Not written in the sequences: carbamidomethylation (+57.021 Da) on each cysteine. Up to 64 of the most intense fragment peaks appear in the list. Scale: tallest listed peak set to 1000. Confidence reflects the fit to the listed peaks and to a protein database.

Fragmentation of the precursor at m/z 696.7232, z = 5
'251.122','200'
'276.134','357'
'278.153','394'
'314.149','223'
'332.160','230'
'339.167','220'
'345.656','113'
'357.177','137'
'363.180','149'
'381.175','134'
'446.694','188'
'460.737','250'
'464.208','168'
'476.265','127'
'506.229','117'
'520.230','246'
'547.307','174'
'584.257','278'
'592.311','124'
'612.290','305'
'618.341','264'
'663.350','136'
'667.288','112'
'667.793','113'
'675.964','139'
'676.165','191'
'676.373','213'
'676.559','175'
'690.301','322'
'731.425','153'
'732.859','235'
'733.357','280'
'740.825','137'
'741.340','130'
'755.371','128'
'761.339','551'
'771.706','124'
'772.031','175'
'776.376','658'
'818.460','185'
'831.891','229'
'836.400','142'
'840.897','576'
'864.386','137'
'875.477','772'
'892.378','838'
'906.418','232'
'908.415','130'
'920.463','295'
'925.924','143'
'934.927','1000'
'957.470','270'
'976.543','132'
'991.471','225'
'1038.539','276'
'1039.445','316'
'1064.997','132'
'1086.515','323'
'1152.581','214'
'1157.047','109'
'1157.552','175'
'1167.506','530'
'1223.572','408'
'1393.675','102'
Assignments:
  276.134 internal-FQ
  278.153 y2
  314.149 internal-PSF-H2O
  332.160 internal-PSF
  345.656 b5++
  381.175 b6++
  446.694 b7++
  464.208 b3
  520.230 b8++
  584.257 b9++
  592.311 y5
  612.290 y10++
  667.288 b11-H2O++
  667.793 b11-H2O++ 13C
  690.301 b5
  732.859 y13++
  733.357 y13++ 13C
  740.825 b12-H2O++
  755.371 y6
  761.339 b6
  771.706 y21+++
  776.376 y14++
  831.891 y15-H2O++
  840.897 y15++
  864.386 a7
  892.378 b7
  906.418 y16++
  925.924 y17-H2O++
  934.927 y17++
  957.470 y8
  991.471 y18++
  1039.445 b8
  1064.997 y19++
  1086.515 y9
  1157.047 y21++
  1157.552 y21++ 13C
  1167.506 b9
  1223.572 y10
  1393.675 y12
Proposed peptide: FRCPEAMFQPSFLGMESAGIHETTYNSIMK
Probability: 0.99
Formula: C153H231N39O46S4 | Calculated mass: 3478.5818 Da | Precursor error: -0.6 ppm | Share of listed intensity explained: 69% | Bonds covered: 20 of 29 | Observed mass: 3478.580 Da | Order not shown by the fragments: F1-C3, P4-E5, P10-S11, G19-I20, N26-I28, M29-K30

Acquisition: Biological source: Nematostella vectensis. Proteins were cut into peptides with trypsin. MS/MS on Q Exactive, fragmentation by HCD.